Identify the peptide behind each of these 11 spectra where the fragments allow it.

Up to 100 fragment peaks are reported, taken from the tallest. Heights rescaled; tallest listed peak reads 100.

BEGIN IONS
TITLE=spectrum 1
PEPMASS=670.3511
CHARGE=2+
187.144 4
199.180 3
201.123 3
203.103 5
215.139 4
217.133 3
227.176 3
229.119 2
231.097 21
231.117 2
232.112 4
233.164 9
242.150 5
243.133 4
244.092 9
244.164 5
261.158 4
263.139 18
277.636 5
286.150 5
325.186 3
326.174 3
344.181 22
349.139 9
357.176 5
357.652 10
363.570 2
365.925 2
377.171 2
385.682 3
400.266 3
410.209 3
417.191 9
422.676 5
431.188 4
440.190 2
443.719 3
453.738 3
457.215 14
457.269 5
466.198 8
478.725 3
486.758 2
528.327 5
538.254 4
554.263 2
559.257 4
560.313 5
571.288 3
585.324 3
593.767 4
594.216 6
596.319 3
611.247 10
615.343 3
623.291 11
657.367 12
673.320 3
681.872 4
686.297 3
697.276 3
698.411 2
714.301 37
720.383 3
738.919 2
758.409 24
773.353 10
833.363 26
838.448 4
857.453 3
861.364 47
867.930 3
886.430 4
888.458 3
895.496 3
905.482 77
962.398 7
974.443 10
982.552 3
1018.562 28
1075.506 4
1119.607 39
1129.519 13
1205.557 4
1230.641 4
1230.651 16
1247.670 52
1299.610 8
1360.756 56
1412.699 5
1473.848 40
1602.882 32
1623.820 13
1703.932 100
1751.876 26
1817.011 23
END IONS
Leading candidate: no reliable match
Observed mass: 1338.688 Da

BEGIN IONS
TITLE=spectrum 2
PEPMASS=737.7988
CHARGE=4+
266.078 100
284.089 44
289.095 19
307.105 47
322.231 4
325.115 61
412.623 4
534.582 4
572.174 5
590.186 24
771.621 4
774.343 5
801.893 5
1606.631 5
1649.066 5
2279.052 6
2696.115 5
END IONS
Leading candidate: unidentified
Observed mass: 2947.166 Da

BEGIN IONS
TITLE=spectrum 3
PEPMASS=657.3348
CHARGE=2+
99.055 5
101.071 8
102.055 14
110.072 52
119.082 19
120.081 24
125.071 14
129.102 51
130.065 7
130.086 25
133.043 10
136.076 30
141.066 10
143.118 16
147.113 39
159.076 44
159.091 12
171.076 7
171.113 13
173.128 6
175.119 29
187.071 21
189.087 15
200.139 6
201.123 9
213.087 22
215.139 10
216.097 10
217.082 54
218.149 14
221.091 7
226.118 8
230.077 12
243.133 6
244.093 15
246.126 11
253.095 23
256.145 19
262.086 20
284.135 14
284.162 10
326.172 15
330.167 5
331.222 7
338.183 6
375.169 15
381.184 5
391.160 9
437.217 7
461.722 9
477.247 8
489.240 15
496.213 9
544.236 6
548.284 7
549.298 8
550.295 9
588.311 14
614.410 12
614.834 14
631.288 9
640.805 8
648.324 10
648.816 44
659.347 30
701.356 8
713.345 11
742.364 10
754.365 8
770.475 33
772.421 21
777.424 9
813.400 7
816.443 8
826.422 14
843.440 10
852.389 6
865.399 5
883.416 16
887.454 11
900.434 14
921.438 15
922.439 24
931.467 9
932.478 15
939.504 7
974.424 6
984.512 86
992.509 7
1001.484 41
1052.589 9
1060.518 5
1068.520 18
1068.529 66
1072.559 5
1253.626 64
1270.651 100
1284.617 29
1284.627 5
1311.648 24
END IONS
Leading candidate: SELPDIAVAENR
Posterior probability: 90%
Alternative assignments: -
Elemental formula: C55H92N16O21 | From protein: Ig-like domain-containing protein (NEMVEDRAFT_v1g246644, A7SPS1) | Taxon: Nematostella vectensis | Observed mass: 1312.655 Da
Annotation:
175.119,y1 +R
489.240,y4 +AEN
588.311,y5 +V
659.347,y6 +A
772.421,y7 +I
887.454,y8 +D
984.512,y9 +P
549.298,y10^2+ +L
217.082,b2 +SE
330.167,b3 +L
189.087,a2
648.324,parent-H2O^2+
648.816,parent-NH3^2+
102.055,Imm-E

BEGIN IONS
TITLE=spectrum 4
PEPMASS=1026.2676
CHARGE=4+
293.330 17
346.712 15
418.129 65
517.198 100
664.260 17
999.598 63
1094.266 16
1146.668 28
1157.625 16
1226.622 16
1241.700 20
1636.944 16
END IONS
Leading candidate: (ac)-MDEVFC(cam)AGPISPC(cam)IVVHGGASSLSESIIFPMLINGVKK
Posterior probability: 60%
Alternative assignments: -
Observed mass: 4101.041 Da
Annotation:
999.598,y9
1146.668,y10 +F
418.129,b3 +(ac)-MDE
517.198,b4 +V
664.260,b5 +F

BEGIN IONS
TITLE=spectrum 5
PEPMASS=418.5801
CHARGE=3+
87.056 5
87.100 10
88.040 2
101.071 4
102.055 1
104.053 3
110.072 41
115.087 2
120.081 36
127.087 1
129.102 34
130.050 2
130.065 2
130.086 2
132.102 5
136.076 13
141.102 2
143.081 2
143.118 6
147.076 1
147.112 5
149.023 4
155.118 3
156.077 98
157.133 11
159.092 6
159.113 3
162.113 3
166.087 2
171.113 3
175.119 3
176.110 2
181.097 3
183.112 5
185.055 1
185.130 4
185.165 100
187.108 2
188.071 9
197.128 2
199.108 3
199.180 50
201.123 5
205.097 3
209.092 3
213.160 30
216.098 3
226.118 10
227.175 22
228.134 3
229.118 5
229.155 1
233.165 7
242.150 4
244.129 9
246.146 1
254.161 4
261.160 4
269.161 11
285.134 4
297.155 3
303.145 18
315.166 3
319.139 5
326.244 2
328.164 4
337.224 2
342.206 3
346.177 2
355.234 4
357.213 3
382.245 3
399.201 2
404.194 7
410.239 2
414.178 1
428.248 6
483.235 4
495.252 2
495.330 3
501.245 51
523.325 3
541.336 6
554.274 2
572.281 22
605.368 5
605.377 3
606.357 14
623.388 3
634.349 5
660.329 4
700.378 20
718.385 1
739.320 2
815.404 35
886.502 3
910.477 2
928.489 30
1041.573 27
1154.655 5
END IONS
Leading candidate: not identified
Observed mass: 1252.718 Da

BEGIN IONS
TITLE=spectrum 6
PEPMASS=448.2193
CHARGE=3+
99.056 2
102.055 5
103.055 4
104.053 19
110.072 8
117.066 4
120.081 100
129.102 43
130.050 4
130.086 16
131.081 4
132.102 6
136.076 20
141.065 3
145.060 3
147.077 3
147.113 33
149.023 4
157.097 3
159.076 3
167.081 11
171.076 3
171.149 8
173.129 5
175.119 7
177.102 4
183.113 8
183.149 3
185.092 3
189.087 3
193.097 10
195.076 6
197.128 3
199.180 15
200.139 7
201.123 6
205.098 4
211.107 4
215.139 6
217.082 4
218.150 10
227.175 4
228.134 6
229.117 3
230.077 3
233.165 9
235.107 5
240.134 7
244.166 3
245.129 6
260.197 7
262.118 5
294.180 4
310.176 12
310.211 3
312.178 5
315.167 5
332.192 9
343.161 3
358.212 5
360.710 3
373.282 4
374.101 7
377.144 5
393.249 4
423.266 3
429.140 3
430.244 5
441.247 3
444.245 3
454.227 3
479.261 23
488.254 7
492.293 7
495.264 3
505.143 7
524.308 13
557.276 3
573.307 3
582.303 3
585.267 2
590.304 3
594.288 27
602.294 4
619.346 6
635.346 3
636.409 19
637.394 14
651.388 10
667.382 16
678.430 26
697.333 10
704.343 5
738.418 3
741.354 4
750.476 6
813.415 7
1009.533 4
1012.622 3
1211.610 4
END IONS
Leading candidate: none found
Observed mass: 1341.636 Da

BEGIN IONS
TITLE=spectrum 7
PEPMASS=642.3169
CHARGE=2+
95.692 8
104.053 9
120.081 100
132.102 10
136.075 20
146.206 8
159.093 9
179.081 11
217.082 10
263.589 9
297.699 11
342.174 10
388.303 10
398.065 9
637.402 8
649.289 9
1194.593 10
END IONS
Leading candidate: not identified
Observed mass: 1282.619 Da

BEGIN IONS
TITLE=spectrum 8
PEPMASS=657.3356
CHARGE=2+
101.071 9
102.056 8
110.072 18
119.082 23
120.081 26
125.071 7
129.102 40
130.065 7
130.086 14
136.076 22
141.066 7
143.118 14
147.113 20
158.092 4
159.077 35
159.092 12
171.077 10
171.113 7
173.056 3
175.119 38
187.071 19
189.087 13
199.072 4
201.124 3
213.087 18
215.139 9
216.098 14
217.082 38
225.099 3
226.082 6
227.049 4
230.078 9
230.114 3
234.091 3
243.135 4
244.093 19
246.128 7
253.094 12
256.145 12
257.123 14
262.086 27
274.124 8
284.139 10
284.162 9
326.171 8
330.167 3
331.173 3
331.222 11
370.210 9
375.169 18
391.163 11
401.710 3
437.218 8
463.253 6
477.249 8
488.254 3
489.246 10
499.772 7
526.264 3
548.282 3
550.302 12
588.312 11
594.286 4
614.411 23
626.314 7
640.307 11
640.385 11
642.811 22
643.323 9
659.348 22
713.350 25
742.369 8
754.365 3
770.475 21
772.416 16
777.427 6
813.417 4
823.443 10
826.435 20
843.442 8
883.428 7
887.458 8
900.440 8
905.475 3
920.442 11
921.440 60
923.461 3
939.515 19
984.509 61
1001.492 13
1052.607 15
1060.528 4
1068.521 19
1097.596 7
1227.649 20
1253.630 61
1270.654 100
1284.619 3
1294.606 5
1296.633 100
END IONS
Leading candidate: SELPDIAVAENR
Posterior probability: 85%
Alternative assignments: TC(cam)LLISYTTNK (prob. 5%)
More than one sequence is compatible with the scan.
Elemental formula: C55H92N16O21 | From protein: Ig-like domain-containing protein (NEMVEDRAFT_v1g246644, A7SPS1) | Taxon: Nematostella vectensis | Observed mass: 1312.657 Da
Annotation under the best match:
175.119,y1 +R
489.246,y4 +AEN
588.312,y5 +V
659.348,y6 +A
887.458,y8 +DI
984.509,y9 +P
1097.596,y10 +L
217.082,b2 +SE
330.167,b3 +L
158.092,y1-NH3
199.072,b2-H2O
189.087,a2
102.056,Imm-E

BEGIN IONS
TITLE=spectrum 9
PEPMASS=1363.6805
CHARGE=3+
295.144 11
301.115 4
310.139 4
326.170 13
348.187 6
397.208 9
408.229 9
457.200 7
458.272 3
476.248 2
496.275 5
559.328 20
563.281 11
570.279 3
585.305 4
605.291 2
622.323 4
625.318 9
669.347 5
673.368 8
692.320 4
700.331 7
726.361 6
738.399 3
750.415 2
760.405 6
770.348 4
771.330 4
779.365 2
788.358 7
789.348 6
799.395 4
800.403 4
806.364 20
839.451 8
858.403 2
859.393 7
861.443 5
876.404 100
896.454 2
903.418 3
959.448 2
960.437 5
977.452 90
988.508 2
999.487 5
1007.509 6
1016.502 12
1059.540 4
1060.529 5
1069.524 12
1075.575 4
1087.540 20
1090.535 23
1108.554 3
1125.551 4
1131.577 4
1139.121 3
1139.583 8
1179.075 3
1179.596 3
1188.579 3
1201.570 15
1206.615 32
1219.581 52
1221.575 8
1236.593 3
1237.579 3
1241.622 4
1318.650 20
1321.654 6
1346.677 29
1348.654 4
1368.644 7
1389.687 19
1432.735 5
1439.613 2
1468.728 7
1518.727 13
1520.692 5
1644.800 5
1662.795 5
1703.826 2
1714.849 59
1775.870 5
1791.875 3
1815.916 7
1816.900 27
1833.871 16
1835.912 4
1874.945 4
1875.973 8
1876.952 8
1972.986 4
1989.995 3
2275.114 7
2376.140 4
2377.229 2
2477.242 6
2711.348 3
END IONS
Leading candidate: FFIVDKPVEMPETELVNEGVTPVEAVEITPSESQNSK
Posterior probability: 99%
Alternative assignments: -
Elemental formula: C181H286N42O63S | From protein: MICOS complex subunit (NEMVEDRAFT_v1g210155, A7SCI9) | Taxon: Nematostella vectensis | Observed mass: 4088.020 Da
Annotation:
348.187,y3 +NSK
476.248,y4 +Q
563.281,y5 +S
692.320,y6 +E
876.404,y8 +PS
977.452,y9 +T
1090.535,y10 +I
1219.581,y11 +E
1318.650,y12 +V
1389.687,y13 +A
1518.727,y14 +E
1714.849,y16 +PV
1815.916,y17 +T
1791.875,y33^2+
295.144,b2 +FF
408.229,b3 +I
622.323,b5 +VD
750.415,b6 +K
1075.575,b9 +PVE
1206.615,b10 +M
1432.735,b12 +PE
1662.795,b14 +TE
1775.870,b15 +L
1874.945,b16 +V
1059.540,b18^2+ +NE
858.403,y8-H2O
959.448,y9-H2O
960.437,y9-NH3
1201.570,y11-H2O
800.403,y15-H2O^2+
1644.800,b14-H2O
1179.075,b21-H2O^2+
1179.596,b21-NH3^2+
301.115,internal-NEG
326.170,internal-PVE
397.208,internal-PVEA
496.275,internal-PVEAV
570.279,internal-PETEL
625.318,internal-PVEAVE
669.347,internal-PETELV

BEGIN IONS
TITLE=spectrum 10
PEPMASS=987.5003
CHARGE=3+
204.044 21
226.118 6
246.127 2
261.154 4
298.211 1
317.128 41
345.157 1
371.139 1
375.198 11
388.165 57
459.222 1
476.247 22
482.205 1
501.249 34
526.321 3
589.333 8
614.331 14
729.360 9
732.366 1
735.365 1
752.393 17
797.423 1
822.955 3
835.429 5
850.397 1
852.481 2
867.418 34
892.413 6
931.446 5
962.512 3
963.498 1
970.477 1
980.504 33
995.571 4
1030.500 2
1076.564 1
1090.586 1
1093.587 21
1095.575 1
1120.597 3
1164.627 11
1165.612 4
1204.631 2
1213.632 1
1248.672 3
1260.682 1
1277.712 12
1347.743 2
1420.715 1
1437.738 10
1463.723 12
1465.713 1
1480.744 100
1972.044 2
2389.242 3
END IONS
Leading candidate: AGIQAEFAGGVLIC(cam)NNVVC(cam)VRRNETGR
Posterior probability: 60%
Alternative assignments: -
Observed mass: 2959.479 Da
Annotation:
732.366,y6
867.418,y14^2+
980.504,y16^2+ +LI
1480.744,parent^2+

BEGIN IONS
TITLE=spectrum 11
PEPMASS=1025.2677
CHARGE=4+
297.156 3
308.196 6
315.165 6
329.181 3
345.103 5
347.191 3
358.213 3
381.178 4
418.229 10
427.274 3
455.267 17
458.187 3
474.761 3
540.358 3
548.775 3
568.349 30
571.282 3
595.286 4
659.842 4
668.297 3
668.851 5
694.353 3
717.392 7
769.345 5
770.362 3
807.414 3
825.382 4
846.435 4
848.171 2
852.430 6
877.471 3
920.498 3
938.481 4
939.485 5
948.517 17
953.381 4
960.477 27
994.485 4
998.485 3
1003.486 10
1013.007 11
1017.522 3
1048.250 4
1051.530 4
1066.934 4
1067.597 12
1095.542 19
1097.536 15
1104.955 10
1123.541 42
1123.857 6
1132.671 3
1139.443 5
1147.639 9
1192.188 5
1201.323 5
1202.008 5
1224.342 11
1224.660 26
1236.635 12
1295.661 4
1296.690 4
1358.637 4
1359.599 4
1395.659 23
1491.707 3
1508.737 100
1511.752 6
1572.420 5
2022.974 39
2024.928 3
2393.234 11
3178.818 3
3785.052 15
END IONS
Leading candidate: DDNLLMLVHSQELPPIFIPPDAFGTTLYNEWLAEAK
Posterior probability: 90%
Alternative assignments: -
Elemental formula: C190H285N43O56S | From protein: UspA domain-containing protein (NEMVEDRAFT_v1g237843, A7RFF6) | Taxon: Nematostella vectensis | Observed mass: 4097.042 Da
Annotation:
347.191,y3 +EAK
418.229,y4 +A
717.392,y6 +WL
846.435,y7 +E
960.477,y8 +N
1123.541,y9 +Y
1236.635,y10 +L
2022.974,y18
1295.661,y23^2+
345.103,b3 +DDN
458.187,b4 +L
1051.530,b9
1395.659,b12 +SQE
1508.737,b13 +L
329.181,y3-H2O
1003.486,y18-NH3^2+
1491.707,b13-NH3
308.196,internal-LPP
358.213,internal-LLM
381.178,internal-PPDA
455.267,internal-PPIF
568.349,internal-PPIFI

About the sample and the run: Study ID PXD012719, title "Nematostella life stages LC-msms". Organism(s): Nematostella vectensis. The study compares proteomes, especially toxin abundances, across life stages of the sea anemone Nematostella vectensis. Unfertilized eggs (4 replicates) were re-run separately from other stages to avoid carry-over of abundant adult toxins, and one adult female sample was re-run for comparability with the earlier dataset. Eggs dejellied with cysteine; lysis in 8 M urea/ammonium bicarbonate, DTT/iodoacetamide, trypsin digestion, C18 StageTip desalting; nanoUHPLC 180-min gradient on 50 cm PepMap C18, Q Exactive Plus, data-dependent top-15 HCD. Digest: trypsin. Peaks come from MaxQuant's processed lists, in which most multiply charged fragments are given as 1+.